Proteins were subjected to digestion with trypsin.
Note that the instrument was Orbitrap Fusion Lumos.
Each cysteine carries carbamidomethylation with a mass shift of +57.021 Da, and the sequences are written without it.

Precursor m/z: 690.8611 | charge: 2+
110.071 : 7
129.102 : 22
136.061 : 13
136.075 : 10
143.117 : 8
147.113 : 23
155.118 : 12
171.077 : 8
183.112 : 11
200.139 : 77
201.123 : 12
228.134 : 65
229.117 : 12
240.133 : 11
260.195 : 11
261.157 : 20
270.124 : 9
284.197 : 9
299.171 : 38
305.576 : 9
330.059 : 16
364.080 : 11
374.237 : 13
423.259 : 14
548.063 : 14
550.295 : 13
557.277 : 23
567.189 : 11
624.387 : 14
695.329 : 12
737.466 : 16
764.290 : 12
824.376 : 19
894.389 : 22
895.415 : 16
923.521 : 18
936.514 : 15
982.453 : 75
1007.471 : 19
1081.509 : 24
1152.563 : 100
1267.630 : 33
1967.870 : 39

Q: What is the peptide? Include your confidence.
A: IDDNGELHLLNK (prob. 99%)

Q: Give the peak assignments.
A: {"110.071": "immonium H", "129.102": "y1-H2O", "147.113": "y1", "201.123": "a2", "229.117": "b2", "261.157": "y2", "374.237": "y3", "624.387": "y5", "737.466": "y6", "894.389": "b8", "923.521": "y8", "1007.471": "b9", "1267.630": "y11"}

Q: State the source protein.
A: Uncharacterized protein SAV1921 (SAV1921, Q99SW6), residues 68 to 79.